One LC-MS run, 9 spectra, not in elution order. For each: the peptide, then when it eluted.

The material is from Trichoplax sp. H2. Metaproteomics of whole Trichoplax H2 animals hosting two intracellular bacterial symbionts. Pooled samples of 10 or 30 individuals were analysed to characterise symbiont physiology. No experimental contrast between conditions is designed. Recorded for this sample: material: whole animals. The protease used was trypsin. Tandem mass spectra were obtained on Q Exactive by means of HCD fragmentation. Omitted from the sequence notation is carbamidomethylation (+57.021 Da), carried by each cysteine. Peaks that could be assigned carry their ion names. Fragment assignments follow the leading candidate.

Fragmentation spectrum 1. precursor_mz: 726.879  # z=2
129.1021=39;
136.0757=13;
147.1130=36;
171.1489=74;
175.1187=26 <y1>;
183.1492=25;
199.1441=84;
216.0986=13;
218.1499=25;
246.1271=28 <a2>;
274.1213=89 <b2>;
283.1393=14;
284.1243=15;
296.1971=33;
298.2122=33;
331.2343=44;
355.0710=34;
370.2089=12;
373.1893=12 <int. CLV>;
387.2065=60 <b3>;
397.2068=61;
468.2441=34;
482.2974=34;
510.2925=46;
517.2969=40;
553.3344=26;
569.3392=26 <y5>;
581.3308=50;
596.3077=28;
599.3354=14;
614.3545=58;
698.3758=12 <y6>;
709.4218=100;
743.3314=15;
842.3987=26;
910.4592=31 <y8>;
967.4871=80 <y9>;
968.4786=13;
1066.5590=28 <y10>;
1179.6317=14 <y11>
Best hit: ICLVGPDEPTVPR (0.99)
RT (min): 195.5

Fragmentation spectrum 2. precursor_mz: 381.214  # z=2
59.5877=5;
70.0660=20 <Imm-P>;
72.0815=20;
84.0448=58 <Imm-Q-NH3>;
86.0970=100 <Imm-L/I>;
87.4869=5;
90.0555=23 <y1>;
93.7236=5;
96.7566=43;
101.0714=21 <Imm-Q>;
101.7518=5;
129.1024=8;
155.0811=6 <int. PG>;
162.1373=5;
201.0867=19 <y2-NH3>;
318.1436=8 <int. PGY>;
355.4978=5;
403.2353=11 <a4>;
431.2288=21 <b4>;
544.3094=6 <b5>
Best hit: LPGYLQA (0.95)
RT (min): 181.6

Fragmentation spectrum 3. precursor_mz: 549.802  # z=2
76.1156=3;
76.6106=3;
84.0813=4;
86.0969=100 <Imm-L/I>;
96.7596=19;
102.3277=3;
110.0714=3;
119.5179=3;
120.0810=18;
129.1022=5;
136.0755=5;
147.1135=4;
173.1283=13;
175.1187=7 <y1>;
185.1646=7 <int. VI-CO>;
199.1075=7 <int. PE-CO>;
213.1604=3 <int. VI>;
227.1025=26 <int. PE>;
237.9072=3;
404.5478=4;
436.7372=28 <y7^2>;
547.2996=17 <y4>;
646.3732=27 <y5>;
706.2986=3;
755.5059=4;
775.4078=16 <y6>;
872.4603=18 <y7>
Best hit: (ac)-ALPEVICVR (0.99)
RT (min): 293.0

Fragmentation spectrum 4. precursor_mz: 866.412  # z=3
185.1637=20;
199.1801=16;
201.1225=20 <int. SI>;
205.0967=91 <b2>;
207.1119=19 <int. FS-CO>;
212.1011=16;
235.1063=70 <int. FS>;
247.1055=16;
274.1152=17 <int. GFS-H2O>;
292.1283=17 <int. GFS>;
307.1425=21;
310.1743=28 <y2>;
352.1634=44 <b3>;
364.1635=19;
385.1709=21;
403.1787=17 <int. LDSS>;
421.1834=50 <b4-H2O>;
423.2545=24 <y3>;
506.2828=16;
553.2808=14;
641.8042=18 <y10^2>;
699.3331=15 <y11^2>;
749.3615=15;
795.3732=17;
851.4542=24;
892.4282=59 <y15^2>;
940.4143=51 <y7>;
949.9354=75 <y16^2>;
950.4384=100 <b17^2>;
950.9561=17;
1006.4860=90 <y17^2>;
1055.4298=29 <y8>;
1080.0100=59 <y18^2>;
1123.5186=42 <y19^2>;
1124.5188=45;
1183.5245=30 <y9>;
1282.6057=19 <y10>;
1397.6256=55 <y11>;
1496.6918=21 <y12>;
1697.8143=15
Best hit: FGFSFLDSSIVDVKDNQCDLYK (0.99)
RT (min): 392.8

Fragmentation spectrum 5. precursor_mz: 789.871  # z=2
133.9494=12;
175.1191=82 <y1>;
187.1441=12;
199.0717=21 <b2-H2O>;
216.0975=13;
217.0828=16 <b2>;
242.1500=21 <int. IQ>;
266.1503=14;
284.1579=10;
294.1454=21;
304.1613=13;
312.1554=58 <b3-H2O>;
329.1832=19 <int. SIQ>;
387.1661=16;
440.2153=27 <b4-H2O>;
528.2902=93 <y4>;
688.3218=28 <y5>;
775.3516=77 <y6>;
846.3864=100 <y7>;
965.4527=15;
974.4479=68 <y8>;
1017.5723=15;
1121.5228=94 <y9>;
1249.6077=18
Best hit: ESIQFQASCPQQR (0.99)
RT (min): 110.8

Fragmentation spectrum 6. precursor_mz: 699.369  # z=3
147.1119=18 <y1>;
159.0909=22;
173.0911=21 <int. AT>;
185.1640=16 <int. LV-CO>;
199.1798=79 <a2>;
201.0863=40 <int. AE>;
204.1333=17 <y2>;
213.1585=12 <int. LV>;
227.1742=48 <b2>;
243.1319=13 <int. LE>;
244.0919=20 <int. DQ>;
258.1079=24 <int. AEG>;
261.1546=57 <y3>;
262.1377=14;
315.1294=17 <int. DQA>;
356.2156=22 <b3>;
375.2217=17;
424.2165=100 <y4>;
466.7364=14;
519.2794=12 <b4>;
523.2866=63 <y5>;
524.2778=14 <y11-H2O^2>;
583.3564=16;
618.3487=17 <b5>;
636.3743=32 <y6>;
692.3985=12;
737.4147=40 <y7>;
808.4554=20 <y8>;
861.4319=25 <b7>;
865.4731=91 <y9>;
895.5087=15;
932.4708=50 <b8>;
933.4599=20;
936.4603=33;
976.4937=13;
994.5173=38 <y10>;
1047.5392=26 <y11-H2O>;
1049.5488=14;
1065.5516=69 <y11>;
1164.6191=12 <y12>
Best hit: LLEYVDQAVAEGATLVYGGK (0.99)
RT (min): 392.9

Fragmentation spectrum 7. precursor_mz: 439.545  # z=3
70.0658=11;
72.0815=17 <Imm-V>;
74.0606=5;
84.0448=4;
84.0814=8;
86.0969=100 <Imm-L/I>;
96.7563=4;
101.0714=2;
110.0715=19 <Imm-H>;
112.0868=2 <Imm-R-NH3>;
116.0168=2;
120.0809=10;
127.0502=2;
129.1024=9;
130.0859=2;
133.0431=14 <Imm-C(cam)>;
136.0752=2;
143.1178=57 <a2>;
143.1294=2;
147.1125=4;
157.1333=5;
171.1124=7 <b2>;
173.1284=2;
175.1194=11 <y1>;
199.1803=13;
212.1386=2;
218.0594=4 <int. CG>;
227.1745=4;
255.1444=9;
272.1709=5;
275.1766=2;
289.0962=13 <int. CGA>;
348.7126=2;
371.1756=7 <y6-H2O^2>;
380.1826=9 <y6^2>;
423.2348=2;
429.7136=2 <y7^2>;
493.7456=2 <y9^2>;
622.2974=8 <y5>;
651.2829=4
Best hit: GLCGAVHSSICR (0.99)
RT (min): 73.4

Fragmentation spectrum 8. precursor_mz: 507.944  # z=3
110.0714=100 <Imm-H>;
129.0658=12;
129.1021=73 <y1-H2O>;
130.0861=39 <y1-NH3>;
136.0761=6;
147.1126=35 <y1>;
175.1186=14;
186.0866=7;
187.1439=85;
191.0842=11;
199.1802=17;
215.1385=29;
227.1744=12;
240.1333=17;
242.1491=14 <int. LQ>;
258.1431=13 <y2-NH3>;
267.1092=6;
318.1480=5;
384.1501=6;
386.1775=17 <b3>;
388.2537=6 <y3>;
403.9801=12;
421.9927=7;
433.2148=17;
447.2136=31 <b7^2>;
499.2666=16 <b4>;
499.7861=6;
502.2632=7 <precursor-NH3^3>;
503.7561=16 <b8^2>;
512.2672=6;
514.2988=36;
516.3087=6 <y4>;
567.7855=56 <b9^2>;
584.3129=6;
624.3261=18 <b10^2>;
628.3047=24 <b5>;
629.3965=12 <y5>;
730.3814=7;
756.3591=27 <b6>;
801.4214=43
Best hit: RNDLEQHLQLQK (0.99)
RT (min): 82.3

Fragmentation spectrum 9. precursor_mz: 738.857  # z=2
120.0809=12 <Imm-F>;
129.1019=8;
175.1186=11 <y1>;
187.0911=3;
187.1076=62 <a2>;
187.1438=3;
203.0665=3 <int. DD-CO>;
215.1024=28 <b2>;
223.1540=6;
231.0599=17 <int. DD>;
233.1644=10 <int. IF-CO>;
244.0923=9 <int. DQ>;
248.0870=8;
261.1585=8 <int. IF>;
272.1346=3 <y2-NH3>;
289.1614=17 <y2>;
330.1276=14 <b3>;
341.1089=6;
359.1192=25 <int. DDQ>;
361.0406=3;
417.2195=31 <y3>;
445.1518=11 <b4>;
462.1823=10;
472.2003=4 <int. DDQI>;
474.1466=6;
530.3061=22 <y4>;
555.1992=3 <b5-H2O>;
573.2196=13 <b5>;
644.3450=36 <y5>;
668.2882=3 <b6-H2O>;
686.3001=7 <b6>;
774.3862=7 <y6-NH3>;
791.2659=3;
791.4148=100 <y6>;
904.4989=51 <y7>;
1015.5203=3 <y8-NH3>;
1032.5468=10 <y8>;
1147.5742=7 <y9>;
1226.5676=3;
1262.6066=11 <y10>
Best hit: DVDDQIFNIQNR (0.99)
RT (min): 221.6